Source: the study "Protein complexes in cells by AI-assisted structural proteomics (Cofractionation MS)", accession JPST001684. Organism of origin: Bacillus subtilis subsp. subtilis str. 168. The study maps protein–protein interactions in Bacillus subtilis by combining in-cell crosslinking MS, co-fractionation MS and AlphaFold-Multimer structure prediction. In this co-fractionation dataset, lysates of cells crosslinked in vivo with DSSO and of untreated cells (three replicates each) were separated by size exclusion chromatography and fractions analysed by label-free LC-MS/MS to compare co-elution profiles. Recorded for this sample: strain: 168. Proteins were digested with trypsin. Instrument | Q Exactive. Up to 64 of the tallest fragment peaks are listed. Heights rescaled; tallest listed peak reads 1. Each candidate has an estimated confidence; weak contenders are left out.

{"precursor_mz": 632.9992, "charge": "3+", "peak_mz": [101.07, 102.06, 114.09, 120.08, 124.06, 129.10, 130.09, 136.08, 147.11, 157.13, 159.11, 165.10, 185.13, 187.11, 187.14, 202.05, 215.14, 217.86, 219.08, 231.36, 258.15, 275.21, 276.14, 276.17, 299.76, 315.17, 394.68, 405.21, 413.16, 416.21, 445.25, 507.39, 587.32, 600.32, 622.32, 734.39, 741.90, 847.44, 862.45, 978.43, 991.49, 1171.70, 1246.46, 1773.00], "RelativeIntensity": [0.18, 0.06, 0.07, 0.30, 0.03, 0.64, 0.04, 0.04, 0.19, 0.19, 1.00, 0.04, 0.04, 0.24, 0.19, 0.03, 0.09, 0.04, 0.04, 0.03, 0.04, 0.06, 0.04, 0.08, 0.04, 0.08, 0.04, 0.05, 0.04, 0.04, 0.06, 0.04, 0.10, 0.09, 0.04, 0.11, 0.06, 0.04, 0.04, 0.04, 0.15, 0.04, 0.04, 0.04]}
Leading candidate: SVQTAVGDRYVVEAM(ox)KK (0.90)
Monoisotopic mass: 1895.9775 Da; Precursor error: -0.9 ppm; Share of listed intensity explained: 55%; Bonds covered: 5 of 16; Protein's organism: Bacillus subtilis
Matched peaks: 159.11: a2+, 129.10: y1-H2O+, 187.11: b2+, 147.11: y1+, 101.07: immonium Q, 315.17: b3+, 275.21: y2+, 102.06: immonium E, 405.21: y3-NH3+, 130.09: y1-NH3+, 136.08: immonium Y, 416.21: b4+, 847.44: y15-NH3++